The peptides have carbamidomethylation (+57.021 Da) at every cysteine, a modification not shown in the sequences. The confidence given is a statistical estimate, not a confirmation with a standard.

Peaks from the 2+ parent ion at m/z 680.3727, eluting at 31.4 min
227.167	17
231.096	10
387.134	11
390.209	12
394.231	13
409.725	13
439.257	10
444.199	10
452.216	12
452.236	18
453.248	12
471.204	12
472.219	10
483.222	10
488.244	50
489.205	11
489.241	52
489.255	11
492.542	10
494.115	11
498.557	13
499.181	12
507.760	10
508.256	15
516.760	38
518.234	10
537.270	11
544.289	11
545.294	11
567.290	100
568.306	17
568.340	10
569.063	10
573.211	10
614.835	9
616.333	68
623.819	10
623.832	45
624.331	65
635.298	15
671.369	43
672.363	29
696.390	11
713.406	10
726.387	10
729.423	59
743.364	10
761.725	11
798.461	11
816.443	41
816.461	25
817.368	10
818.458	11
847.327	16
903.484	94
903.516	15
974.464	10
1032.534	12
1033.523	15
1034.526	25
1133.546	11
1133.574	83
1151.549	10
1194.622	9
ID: LLTESSLKPTDR (high)
Chemical formula: C58H102N16O21 | Error: -7.1 ppm | Explained intensity: 55% | Backbone bonds with an ion: 8 of 11 | Termini: one end was not made by the enzyme
Assignments:
227.167	17 unassigned
231.096	10 internal TE
387.134	11 unassigned
390.209	12 unassigned
394.231	13 unassigned
409.725	13 unassigned
439.257	10 b4-H2O
444.199	10 unassigned
452.216	12 unassigned
452.236	18 unassigned
453.248	12 unassigned
471.204	12 unassigned
472.219	10 unassigned
483.222	10 unassigned
488.244	50 y4
489.205	11 unassigned
489.241	52 unassigned
489.255	11 unassigned
492.542	10 unassigned
494.115	11 unassigned
498.557	13 unassigned
499.181	12 unassigned
507.760	10 y9-H2O 2+
508.256	15 y9-NH3 2+
516.760	38 y9 2+
518.234	10 unassigned
537.270	11 unassigned
544.289	11 b5
545.294	11 unassigned
567.290	100 y10 2+
568.306	17 unassigned
568.340	10 unassigned
569.063	10 unassigned
573.211	10 unassigned
614.835	9 y11-H2O 2+
616.333	68 y5
623.819	10 unassigned
623.832	45 y11 2+
624.331	65 y11 2+ isotope
635.298	15 unassigned
671.369	43 p-H2O 2+
672.363	29 unassigned
696.390	11 unassigned
713.406	10 unassigned
726.387	10 b7-H2O
729.423	59 y6
743.364	10 unassigned
761.725	11 unassigned
798.461	11 unassigned
816.443	41 unassigned
816.461	25 y7
817.368	10 unassigned
818.458	11 unassigned
847.327	16 unassigned
903.484	94 y8
903.516	15 unassigned
974.464	10 unassigned
1032.534	12 y9
1033.523	15 unassigned
1034.526	25 unassigned
1133.546	11 unassigned
1133.574	83 y10
1151.549	10 unassigned
1194.622	9 unassigned

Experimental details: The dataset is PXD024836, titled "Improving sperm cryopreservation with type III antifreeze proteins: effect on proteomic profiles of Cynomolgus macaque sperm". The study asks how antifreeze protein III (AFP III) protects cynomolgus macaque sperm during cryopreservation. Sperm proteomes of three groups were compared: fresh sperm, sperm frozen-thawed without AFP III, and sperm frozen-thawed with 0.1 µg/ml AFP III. Sample details: organism: Macaca fascicularis; material: sperm. Digestion of the proteins employed trypsin. Which instrument? timsTOF Pro.